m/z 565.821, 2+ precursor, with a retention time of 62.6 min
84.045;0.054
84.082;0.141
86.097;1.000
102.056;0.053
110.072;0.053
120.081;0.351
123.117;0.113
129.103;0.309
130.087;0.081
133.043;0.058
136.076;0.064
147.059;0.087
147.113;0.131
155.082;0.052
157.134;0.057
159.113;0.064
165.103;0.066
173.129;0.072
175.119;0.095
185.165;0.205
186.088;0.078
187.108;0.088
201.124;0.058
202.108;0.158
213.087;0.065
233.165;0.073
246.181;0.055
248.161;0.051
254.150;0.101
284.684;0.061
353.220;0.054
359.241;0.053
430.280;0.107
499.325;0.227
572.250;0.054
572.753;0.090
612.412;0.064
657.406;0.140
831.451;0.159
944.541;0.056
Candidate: VSLC(pam)NLAALR
Estimated confidence: high, 90%
Chemical formula: C48H87N15O14S
Monoisotopic mass: 1129.6278 Da
Backbone bonds with an ion: 6 of 9
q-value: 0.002
Source protein: RRM domain-containing protein (Uncharacterized, D7FN41)
Residues: 232-241
Measured neutral mass: 1129.627 Da
Fragment matches: 175.12 y1 +R, 359.24 y3 +AL, 430.28 y4 +A, 657.41 y6 +NL, 831.45 y7 +C(pam), 944.54 y8 +L, 187.11 b2 +VS, 159.11 a2, 86.10 imm(L/I)

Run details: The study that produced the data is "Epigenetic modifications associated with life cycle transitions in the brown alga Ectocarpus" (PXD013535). Taxonomy: Ectocarpus siliculosus. Sample details: strain: Ec32; material: histones from isolated nuclei; extract: acid-extracted histones, SDS-PAGE gel band, protease digest. Digested with trypsin. Run on Q Exactive HF-X, fragmented with HCD.